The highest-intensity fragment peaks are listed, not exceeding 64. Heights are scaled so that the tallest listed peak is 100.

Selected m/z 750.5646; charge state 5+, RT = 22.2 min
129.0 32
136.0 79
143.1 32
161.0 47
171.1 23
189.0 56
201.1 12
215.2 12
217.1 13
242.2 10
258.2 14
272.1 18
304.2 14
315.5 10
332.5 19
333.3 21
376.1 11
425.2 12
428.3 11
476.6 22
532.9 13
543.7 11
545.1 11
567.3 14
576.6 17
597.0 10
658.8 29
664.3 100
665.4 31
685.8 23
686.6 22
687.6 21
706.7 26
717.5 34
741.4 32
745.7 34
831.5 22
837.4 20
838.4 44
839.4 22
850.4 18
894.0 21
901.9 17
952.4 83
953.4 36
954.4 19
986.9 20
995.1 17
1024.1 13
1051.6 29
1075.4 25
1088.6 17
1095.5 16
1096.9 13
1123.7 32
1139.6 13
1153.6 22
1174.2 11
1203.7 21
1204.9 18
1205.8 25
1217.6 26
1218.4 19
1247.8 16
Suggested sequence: STSETQGPTHLTHRGNEETLEAGYTVNSSPAAHIR
Chance of being right: 0.99
Bond coverage: 12 of 34 | Source protein: DNA-directed RNA polymerase II subunit GRINL1A (Polr2m, Q6P6I6) | Residues whose order the peaks leave open: S1-T2, S3-L11, T12-E18, T19-E21, A22-G23, Y24-T25, H33-R35
Annotation:
y3	425.2
y5	567.3
y6	664.3
y7^2+	376.1
y8	838.4
y9	952.4
y10	1051.6
y17^2+	894.0
b2	189.0
b11	1139.6
b21^2+	1153.6
b23^2+	1217.6
b2-H2O	171.1
a2	161.0
immonium Y	136.0
y6 isotope	665.4
y8 isotope	839.4
y9 isotope	953.4

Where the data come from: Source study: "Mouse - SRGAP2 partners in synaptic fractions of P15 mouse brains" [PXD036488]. Biological source: Mus musculus. Sample conditions: strain: Swiss; material: brain synaptic membrane fraction; time: postnatal day 15; extract: co-immunoprecipitation, on-bead tryptic digest. Protein digestion was performed with trypsin. These are HCD spectra acquired on Orbitrap Fusion. Fragments were measured at unit resolution, so match them within 0.5 m/z.